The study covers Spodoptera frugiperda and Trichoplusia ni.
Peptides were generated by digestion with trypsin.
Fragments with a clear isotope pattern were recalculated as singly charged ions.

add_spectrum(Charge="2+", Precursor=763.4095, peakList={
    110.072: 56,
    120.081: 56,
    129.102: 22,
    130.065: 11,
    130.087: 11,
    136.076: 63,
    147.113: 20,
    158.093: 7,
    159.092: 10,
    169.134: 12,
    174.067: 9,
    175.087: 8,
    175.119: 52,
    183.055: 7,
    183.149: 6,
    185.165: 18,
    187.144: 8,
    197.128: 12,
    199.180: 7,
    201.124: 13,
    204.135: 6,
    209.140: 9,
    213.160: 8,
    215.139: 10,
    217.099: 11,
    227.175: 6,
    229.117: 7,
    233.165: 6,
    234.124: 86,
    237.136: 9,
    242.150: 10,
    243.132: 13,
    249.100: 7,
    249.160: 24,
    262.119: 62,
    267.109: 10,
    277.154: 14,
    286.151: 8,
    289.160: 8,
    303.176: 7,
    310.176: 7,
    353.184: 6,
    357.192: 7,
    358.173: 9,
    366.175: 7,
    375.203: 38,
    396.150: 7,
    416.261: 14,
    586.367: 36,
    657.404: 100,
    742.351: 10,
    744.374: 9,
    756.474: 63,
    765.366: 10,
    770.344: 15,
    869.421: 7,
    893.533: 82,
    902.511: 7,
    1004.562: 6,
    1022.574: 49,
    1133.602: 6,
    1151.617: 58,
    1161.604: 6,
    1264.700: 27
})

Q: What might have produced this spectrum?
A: {"NFLEEHVAGLLQR": "very strong"}

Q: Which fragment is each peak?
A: 175.119 -> y1, 303.176 -> y2, 416.261 -> y3, 586.367 -> y5, 657.404 -> y6, 756.474 -> y7, 893.533 -> y8, 1022.574 -> y9, 1151.617 -> y10, 1264.700 -> y11, 262.119 -> b2, 375.203 -> b3, 770.344 -> b6, 869.421 -> b7, 158.093 -> y1-NH3, 286.151 -> y2-NH3, 1004.562 -> y9-H2O, 1133.602 -> y10-H2O, 357.192 -> b3-H2O, 358.173 -> b3-NH3, 234.124 -> a2, 742.351 -> a6, 199.180 -> LL-CO internal, 209.140 -> HV-CO internal, 215.139 -> LE-CO internal, 227.175 -> LL internal, 237.136 -> HV internal, 242.150 -> LQ internal, 243.132 -> LE internal, 249.100 -> EH-H2O internal, 267.109 -> EH internal, 366.175 -> EHV internal, 396.150 -> EEH internal, 110.072 -> H immonium, 120.081 -> F immonium

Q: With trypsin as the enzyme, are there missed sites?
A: Missed sites: 0.

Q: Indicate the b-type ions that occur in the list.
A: b2, b3, b6 and b7.